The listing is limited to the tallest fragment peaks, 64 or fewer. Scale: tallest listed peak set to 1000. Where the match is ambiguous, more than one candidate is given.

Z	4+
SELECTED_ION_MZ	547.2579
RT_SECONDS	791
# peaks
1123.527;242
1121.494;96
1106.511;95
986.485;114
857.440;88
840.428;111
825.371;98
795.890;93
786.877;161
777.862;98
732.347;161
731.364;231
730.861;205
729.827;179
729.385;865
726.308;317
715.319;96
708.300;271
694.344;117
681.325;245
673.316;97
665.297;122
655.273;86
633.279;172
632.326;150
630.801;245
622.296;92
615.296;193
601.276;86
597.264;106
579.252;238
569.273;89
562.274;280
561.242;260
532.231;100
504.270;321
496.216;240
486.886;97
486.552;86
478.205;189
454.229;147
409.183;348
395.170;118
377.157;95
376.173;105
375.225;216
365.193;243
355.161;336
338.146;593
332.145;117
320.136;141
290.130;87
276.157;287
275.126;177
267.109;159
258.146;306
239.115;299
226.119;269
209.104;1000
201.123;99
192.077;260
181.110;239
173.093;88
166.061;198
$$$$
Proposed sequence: AHEASTEVTHHEQPQEVEK [99%]
Mods: none; Formula: C91H140N28O35; Theoretical neutral mass: 2185.0036 Da; Mass error: -0.5 ppm; Bond coverage: 16 of 18; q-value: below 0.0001; From protein: SHSP domain-containing protein (FUG_LOCUS257723, A0A2H3G6S0); Position in protein: 136-154; Taxon: Gibberella zeae; Residues whose order the peaks leave open: A1-H2, E18-K19
Peak labels: 181.110 a2; 201.123 int VT; 209.104 b2; 226.119 int QP; 239.115 int TH; 258.146 y2-H2O; 267.109 int HE; 275.126 int HH; 276.157 y2; 290.130 b6-H2O^2+; 320.136 b3-H2O; 338.146 b3; 355.161 b10^3+; 365.193 y6^2+; 375.225 y3; 376.173 int THH; 377.157 int HEQ-H2O; 395.170 int HEQ; 409.183 b4; 454.229 int PQEV; 478.205 b5-H2O; 486.552 b13^3+; 486.886 b13^3+ 13C; 496.216 b5; 504.270 y4; 532.231 int HHEQ; 562.274 y9^2+; 569.273 a6; 579.252 b6-H2O; 597.264 b6; 615.296 y5-NH3; 622.296 y10-NH3^2+; 630.801 y10^2+; 632.326 y5; 665.297 b12^2+; 681.325 y11^2+; 708.300 b7-H2O; 726.308 b7; 729.385 y6; 730.861 y12^2+; 731.364 y12^2+ 13C; 777.862 b14^2+; 786.877 y13-NH3^2+; 825.371 b8; 857.440 y7; 986.485 y8; 1106.511 y9-NH3; 1123.527 y9

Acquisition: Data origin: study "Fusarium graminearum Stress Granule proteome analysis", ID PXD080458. Sampled organism(s): Fusarium graminearum. The sample: extract: stress granule-enriched fraction. The digest was prepared with trypsin. Recorded on Q Exactive.